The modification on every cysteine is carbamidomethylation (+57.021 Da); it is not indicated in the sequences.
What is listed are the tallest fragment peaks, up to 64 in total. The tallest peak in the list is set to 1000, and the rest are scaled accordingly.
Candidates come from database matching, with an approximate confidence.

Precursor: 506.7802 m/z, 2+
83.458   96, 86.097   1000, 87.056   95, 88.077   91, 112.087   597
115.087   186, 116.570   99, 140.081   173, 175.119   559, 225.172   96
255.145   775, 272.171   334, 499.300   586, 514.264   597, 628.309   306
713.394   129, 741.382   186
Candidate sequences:
* RLEDNLPR (prob. 99%)
Modifications: none | Error: -0.3 ppm | Taxon: Escherichia coli | Precursor neutral mass: 1011.546 Da | Order not fixed by the main ion series: R1-D4
Annotation:
86.097,Imm-L/I
87.056,Imm-N
112.087,Imm-R-NH3
175.119,y(1)
255.145,y(2)-NH3
272.171,y(2)
499.300,y(4)
514.264,b(4)
628.309,b(5)
713.394,a(6)
741.382,b(6)

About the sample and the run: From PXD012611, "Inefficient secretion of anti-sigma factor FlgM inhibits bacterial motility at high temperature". Source organism: Escherichia coli. Digestion: trypsin. The experiment used Q Exactive as its mass spectrometer.